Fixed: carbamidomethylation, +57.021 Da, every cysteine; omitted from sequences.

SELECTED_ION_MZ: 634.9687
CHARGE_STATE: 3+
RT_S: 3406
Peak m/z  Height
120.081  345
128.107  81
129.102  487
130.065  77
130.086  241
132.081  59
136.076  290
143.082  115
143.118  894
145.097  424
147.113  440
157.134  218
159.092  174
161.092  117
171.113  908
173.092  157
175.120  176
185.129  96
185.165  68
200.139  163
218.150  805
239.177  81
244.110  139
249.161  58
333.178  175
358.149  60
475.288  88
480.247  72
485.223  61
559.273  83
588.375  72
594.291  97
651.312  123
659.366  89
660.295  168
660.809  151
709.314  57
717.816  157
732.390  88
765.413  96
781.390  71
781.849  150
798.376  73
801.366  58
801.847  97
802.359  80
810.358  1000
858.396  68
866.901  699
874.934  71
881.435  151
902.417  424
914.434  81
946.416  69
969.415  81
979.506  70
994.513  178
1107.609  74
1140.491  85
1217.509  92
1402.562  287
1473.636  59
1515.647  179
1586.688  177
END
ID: VALGQDSDRYFGNFDAK [high]
Mods: none | Formula: C84H123N23O28 | Precursor mass error: -3.4 ppm | Bonds covered: 14 of 16 | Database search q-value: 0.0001 | From protein: Pentraxin family member (LOC127356677, A0A8P4GGZ5) | Residues: 161-177 | Species: Dicentrarchus labrax | Measured neutral mass: 1901.884 Da
Peak annotations: 147.113 -> y1+; 218.150 -> y2+; 333.178 -> y3+; 480.247 -> y4+; 594.291 -> y5+; 651.312 -> y6+; 798.376 -> y7+; 559.273 -> y9++; 660.295 -> y11++; 717.816 -> y12++; 781.849 -> y13++; 810.358 -> y14++; 866.901 -> y15++; 902.417 -> y16++; 171.113 -> b2+; 129.102 -> y1-H2O+; 130.086 -> y1-NH3+; 200.139 -> y2-H2O+; 709.314 -> y12-NH3++; 801.366 -> y14-H2O++; 801.847 -> y14-NH3++; 858.396 -> y15-NH3++; 143.118 -> a2+; 157.134 -> internal AL-CO; 185.129 -> internal AL; 120.081 -> immonium F; 136.076 -> immonium Y

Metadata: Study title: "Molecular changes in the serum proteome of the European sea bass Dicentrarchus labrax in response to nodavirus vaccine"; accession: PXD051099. Sample source (organism): Dicentrarchus labrax. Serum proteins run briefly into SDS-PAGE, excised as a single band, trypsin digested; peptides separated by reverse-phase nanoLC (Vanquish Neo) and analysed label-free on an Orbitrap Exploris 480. The sample: material: blood serum. Digest: trypsin. Run on Orbitrap Exploris 480.